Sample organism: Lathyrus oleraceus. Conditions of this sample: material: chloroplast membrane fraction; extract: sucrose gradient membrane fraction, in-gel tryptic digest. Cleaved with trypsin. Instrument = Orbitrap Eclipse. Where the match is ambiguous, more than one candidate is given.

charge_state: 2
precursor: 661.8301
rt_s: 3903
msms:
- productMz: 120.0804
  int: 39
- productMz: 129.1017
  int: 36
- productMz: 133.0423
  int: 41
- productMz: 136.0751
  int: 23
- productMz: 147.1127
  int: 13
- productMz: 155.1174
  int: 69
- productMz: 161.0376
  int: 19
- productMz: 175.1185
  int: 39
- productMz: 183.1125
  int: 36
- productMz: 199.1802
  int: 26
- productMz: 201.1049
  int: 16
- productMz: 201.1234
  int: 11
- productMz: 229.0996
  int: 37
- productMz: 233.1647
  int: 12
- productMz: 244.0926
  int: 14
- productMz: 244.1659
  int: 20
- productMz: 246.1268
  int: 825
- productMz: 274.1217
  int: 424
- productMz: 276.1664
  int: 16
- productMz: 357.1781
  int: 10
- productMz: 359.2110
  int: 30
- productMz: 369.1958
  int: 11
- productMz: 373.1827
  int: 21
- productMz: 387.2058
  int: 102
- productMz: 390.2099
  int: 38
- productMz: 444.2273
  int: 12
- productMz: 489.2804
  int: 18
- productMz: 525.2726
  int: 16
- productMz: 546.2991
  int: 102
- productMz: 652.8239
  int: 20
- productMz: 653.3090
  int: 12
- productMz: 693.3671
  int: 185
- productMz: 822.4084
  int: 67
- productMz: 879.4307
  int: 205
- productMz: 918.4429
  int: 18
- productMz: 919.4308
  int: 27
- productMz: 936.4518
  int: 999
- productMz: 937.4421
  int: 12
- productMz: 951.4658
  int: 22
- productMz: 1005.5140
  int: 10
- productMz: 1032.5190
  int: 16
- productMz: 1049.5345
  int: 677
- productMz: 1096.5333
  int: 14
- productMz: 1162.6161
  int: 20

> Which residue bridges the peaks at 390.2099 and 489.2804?
The separation is 99.0705, consistent with valine (V) at residue mass 99.0684.

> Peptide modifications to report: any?
Yes, the peptide carries carbamidomethylation on C1.

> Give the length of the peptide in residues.
Length: 12 residues.

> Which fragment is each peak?
  175.1185 y(1)
  276.1664 y(2)
  390.2099 y(3)
  489.2804 y(4)
  546.2991 y(5)
  693.3671 y(6)
  822.4084 y(7)
  879.4307 y(8)
  936.4518 y(9)
  1049.5345 y(10)
  525.2726 y(10)²⁺
  1162.6161 y(11)
  274.1217 b(2)
  387.2058 b(3)
  444.2273 b(4)
  373.1827 y(3)-NH3
  918.4429 y(9)-H2O
  919.4308 y(9)-NH3
  1032.5190 y(10)-NH3
  369.1958 b(3)-H2O
  133.0423 a(1)
  246.1268 a(2)
  359.2110 a(3)
  652.8239 precursor-H2O²⁺
  244.0926 int. GGE
  357.1781 int. IGGE
  120.0804 imm(F)

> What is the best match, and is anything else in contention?
C[Carbamidomethyl]LIGGEFGVNTR 0.99

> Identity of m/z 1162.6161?
The ion observed at m/z 1162.6161 is y(11). It represents the last 11 residues (LIGGEFGVNTR), charge 1+.

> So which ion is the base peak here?
For m/z 936.4518, the assignment is y(9): the last 9 residues (GGEFGVNTR), charge 1+.

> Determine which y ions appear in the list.
y1, y2, y3, y4, y5, y6, y7, y8, y9, y10 and y11.

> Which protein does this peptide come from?
Uncharacterized protein (KIW84_032157, A0A9D4XUD1, Pisum sativum), residues 175 to 186.